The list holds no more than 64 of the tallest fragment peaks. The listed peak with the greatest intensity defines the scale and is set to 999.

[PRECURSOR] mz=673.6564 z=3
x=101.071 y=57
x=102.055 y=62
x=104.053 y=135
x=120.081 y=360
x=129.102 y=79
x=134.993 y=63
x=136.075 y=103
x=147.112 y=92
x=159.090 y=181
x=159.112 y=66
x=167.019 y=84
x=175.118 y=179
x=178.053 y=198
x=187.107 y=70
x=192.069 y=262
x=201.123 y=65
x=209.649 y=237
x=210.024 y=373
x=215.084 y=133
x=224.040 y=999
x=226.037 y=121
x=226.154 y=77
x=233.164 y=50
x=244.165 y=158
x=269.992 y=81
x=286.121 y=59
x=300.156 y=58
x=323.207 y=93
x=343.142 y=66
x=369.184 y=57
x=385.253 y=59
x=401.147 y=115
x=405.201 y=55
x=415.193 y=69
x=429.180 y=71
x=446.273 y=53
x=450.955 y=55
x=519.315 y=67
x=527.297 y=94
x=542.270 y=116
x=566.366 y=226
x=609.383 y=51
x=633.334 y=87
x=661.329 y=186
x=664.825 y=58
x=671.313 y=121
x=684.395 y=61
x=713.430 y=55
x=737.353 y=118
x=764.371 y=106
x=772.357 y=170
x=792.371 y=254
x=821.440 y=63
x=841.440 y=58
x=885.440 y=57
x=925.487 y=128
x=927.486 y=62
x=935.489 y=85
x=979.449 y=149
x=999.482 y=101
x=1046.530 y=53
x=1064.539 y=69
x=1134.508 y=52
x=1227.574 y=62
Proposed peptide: REEFVMPMNLTEFYGR
Confidence in the match: 0.50
Other candidates: REEFVMPMNITEFYGR, probability 0.50
The I/L forms fit the peaks equally well.
Neutral mass: 2017.947 Da
Annotation (first sequence): 175.118 [y1]; 542.270 [y4]; 671.313 [y5]; 772.357 [y6]; 885.440 [y7]; 999.482 [y8]; 1227.574 [y10]; 415.193 [b3]; 661.329 [b5]; 792.371 [b6]; 1134.508 [b9]; 633.334 [a5]; 764.371 [a6]; 343.142 [internal PMN]; 102.055 [imm. E]; 104.053 [imm. M]; 120.081 [imm. F]; 136.075 [imm. Y]

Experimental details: Digestion of the proteins employed trypsin. The peptides were measured on Q Exactive HF.